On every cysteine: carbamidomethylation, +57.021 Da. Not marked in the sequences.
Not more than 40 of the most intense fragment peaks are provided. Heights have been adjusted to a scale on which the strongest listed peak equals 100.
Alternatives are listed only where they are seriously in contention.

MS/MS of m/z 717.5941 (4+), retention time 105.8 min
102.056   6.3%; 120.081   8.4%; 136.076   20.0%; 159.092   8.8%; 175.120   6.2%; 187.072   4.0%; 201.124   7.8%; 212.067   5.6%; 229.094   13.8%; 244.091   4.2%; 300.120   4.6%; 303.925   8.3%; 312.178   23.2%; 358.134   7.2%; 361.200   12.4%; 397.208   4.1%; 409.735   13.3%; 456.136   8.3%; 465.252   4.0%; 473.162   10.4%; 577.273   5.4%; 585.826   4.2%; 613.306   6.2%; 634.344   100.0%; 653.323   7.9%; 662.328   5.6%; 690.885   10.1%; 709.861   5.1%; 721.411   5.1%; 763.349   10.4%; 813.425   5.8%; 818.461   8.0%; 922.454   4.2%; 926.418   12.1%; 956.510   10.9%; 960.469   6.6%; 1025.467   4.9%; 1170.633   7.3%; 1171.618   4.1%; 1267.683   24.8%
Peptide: GHEFLSHPFAVTLYGGEVYWTDWR
Conf.: 90%
Theoretical neutral mass: 2866.3503 Da; Mass error: -1.1 ppm; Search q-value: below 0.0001; Measured neutral mass: 2866.347 Da; Residues the ladder does not order: G1-T12, L13-E17, T21-D22
Peak identities:
imm. E: 102.056
imm. F: 120.081
imm. Y: 136.076
imm. W: 159.092
y1: 175.120
int GGE: 244.091
y2: 361.200
y4: 577.273
b12-H2O++: 653.323
b12++: 662.328
b13-H2O++: 709.861
y5: 763.349
y6: 926.418
y7: 1025.467
Apparently also in the isolation window: NNEDVSIIPPLFTVSVDHR, charge 3, m/z 718.04; its peaks: b2 229.094, y2 312.178, b3 358.134, b4 473.162, y5 613.306, y7 813.425, y10 1170.633, y11 1267.683

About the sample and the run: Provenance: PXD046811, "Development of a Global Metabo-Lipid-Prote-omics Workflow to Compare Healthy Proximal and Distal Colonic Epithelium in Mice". The sample under study is from Mus musculus. Sample details: genotype: wild type; health: healthy. Digest: trypsin. Instrument: Q Exactive HF-X; fragmentation: HCD.